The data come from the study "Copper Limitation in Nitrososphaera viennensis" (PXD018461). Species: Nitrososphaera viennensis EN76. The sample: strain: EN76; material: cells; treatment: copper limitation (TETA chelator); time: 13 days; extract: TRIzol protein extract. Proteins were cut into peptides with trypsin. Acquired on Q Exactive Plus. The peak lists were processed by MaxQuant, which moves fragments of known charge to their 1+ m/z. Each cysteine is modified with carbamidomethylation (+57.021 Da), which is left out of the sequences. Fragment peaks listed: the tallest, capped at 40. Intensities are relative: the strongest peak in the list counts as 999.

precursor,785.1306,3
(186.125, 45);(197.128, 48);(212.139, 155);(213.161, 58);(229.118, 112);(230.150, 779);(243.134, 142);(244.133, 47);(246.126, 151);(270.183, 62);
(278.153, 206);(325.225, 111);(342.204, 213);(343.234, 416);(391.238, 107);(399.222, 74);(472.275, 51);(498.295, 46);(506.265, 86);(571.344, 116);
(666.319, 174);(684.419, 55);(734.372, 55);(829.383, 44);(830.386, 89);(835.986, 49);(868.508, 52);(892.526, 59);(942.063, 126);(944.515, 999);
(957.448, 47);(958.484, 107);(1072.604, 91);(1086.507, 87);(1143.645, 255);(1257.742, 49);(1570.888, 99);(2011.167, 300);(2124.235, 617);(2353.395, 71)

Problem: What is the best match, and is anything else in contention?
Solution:
1. TKIEVLVADKLAKPIIDDIMK	very strong

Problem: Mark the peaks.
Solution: y8 at 944.515, b2 at 230.150, y19 at 2124.235, b3 at 343.234, y18 at 2011.167, y10 at 1143.645, int(IEV) at 342.204, y2 at 278.153, b2-H2O at 212.139, int(IE) at 243.134, b5 at 571.344, int(EV) at 229.118, b3-H2O at 325.225, y3 at 391.238, y14 at 1570.888, y9 at 1072.604, y4 at 506.265, int(LVAD) at 399.222, int(VL) at 213.161, y6 at 734.372, b4 at 472.275